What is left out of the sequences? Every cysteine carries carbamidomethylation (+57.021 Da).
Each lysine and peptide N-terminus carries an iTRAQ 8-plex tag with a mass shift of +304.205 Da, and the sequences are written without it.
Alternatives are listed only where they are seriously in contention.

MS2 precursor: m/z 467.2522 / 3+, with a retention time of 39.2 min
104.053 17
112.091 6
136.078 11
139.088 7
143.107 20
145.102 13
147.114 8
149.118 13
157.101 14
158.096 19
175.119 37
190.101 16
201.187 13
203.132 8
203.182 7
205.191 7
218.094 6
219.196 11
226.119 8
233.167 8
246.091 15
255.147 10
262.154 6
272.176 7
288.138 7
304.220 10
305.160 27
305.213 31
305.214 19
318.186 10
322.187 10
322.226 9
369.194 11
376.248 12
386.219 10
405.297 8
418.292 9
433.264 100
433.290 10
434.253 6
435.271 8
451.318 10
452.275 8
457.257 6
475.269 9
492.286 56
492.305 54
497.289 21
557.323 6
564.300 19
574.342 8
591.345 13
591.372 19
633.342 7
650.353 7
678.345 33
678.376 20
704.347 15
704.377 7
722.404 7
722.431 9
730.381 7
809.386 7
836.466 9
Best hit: QMNMVGLFR
Conf.: secure
Precursor mass error: -5.1 ppm | Explained intensity: 40% | Backbone bonds with an ion: 7 of 8 | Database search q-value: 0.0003 | Protein's organism: Felis catus | Neutral mass: 1398.735 Da | Order taken from the database: M2-N3
Ion assignments:
| m/z | ion |
|---|---|
| 175.12 | y1 |
| 322.19 | y2 |
| 435.27 | y3 |
| 492.29 | y4 |
| 591.37 | y5 |
| 722.40 | y6 |
| 433.26 | b1 |
| 678.35 | b3 |
| 809.39 | b4 |
| 305.16 | y2-NH3 |
| 475.27 | y4-NH3 |
| 574.34 | y5-NH3 |
| 650.35 | a3 |
| 288.14 | internal MVG |
| 104.05 | imm M |
| 305.21 | intact tag |

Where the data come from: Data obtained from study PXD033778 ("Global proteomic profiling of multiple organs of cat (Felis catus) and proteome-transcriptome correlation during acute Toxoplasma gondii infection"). Sample origin: Felis catus. Sample details: time: 7 days post-infection. Protein digestion was performed with trypsin. What were the spectra measured on? TripleTOF 5600.